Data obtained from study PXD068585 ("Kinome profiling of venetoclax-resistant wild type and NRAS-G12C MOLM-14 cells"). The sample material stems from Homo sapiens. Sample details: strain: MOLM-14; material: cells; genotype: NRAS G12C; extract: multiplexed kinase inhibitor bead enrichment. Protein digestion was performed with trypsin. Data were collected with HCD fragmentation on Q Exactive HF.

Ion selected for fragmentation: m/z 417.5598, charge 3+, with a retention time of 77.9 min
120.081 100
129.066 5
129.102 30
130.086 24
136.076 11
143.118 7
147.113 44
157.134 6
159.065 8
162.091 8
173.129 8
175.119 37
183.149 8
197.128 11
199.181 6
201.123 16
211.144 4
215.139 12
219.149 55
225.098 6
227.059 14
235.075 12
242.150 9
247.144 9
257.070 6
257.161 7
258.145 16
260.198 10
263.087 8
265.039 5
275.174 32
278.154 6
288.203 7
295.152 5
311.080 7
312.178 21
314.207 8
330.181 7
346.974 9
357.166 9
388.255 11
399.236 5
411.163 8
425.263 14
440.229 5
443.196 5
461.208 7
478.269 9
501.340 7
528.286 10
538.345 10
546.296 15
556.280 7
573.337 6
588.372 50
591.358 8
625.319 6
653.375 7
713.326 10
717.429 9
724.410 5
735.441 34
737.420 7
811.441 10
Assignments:
* 175.119 = y1
* 275.174 = a2
* 312.178 = y2
* 425.263 = y3
* 136.076 = imm(Y)
* 713.326 = b6
* 811.441 = y7
* 538.345 = y4
* 357.166 = b6^2+
* 411.163 = HSAD internal
* 162.091 = a1
* 653.375 = y5
* 295.152 = y2-NH3
* 440.229 = b3
* 724.410 = y6
Match: (+26)-YIHSADIIHR
Certainty: medium
Not ruled out: none found